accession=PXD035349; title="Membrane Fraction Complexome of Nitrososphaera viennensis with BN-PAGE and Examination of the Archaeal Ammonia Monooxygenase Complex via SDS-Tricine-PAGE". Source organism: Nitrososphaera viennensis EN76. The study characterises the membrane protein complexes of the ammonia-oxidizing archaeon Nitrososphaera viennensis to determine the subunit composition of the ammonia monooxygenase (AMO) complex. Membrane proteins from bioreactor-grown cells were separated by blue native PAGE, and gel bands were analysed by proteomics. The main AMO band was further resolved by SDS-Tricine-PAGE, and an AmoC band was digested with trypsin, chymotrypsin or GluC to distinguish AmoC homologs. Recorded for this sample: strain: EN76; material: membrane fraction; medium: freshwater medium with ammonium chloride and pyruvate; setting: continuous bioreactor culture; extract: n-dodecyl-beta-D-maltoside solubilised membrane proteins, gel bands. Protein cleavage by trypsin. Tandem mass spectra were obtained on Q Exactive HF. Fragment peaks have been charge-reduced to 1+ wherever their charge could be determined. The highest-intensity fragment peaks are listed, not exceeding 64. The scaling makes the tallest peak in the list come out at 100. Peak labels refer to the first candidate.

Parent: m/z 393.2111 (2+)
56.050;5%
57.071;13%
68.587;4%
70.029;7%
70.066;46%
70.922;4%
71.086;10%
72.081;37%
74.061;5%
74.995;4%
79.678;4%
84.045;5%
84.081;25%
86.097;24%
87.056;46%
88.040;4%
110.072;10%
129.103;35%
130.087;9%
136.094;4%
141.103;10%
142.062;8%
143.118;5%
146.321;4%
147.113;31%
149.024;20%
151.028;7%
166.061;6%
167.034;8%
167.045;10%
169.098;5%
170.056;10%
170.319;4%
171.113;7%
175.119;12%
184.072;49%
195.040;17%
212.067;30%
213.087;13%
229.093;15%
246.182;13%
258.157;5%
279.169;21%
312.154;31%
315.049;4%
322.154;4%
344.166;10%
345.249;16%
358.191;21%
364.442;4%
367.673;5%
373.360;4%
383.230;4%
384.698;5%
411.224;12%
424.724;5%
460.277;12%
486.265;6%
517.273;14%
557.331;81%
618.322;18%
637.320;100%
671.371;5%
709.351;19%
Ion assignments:
ion	m/z
y1	147.113
y2	246.182
y3	345.249
y4	460.277
y5	557.331
y5^2+	279.169
y6	671.371
b2	229.093
y1-H2O	129.103
y1-NH3	130.087
b2-NH3	212.067
a1	87.056
precursor-NH3^2+	384.698
int(PDV)	312.154
int(PDVV)	411.224
Imm-P	70.066
Imm-V	72.081
Imm-K-NH3	84.081
Imm-D	88.040
Likeliest peptide: NNPDVVK, almost certain, 99%
Calculated mass: 784.4079 Da
Precursor mass error: -0.3 ppm
Intensity explained: 48%
Bond coverage: 6 of 6
From protein: ABC uptake transporter, substrate-binding protein (NVIE_024150, A0A060HND3)
Position in protein: 258-264
Protein's organism: Nitrososphaera viennensis
Neutral mass: 784.408 Da